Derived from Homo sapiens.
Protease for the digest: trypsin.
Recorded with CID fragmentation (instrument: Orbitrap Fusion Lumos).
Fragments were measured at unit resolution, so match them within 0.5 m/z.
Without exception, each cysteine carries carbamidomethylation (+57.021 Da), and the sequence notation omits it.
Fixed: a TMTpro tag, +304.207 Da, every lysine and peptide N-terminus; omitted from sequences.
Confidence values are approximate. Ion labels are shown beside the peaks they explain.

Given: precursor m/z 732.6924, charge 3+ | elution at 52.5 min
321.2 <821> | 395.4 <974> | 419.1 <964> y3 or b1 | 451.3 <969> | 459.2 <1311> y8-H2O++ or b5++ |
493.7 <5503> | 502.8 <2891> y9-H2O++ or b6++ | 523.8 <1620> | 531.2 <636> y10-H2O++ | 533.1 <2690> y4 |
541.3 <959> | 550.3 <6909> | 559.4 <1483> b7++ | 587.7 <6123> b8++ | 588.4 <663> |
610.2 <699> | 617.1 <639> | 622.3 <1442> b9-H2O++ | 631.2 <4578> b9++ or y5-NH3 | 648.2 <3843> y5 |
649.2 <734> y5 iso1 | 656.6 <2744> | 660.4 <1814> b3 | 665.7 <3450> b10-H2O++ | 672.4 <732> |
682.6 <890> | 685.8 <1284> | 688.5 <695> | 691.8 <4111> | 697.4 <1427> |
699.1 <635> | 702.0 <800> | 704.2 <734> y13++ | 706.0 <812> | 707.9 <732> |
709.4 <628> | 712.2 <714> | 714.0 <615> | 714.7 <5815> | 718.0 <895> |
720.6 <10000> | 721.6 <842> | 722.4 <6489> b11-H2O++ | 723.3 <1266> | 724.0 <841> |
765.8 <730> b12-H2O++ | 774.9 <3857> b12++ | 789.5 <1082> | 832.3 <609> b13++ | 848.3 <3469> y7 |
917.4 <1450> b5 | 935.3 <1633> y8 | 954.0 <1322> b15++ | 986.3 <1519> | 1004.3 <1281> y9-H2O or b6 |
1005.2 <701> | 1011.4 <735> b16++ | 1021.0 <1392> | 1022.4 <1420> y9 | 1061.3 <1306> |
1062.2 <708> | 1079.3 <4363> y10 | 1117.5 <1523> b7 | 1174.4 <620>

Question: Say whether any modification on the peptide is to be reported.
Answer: Modifications to report: none.

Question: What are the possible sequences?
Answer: NLQEQSLGSSLSDNEDR [high, 99%]

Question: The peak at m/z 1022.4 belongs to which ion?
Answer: Identity of m/z 1022.4: y9 - the last 9 residues (SSLSDNEDR), charge 1+.